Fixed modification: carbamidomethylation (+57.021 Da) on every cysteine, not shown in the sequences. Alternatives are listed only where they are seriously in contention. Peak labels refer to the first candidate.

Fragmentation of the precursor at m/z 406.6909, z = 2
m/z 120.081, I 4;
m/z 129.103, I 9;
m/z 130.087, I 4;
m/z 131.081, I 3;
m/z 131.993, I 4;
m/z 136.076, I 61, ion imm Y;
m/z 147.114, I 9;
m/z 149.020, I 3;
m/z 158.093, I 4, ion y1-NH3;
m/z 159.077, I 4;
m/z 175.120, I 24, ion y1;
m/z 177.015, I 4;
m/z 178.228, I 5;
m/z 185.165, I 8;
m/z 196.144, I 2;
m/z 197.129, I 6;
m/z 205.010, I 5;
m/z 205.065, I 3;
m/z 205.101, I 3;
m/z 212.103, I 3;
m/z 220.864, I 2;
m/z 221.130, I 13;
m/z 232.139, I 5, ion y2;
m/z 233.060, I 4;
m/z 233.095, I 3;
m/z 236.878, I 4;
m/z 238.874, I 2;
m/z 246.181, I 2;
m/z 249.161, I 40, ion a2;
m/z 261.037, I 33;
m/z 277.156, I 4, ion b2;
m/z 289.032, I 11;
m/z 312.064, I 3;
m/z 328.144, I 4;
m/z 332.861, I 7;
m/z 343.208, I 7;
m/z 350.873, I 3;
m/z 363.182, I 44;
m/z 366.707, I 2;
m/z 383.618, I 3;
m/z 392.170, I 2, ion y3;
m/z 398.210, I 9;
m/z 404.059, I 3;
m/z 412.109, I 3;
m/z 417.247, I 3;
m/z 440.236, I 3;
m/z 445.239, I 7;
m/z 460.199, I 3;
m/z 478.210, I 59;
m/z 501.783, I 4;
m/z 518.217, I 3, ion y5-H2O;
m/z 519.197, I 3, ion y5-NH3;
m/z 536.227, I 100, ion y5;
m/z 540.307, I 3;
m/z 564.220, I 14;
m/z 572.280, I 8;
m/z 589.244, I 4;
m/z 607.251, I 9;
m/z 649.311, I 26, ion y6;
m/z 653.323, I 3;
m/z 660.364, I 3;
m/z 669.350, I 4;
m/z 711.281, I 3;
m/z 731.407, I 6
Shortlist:
* YLGSCGR: 95%
PTMs: only the fixed ones | Monoisotopic mass: 811.3647 Da | Share of listed intensity explained: 42% | Measured neutral mass: 811.367 Da

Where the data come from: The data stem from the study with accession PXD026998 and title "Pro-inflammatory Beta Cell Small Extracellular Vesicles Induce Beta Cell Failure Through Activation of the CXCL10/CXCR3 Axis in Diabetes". The sample comes from Mus musculus. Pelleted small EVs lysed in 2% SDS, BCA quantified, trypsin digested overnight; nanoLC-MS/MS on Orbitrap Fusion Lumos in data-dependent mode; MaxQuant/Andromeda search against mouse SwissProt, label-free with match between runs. The sample: strain: MIN6; material: small extracellular vesicles from beta cells. The protein sample was treated with trypsin for digestion. Peptides were fragmented with HCD and the spectra were recorded on Orbitrap Fusion Lumos.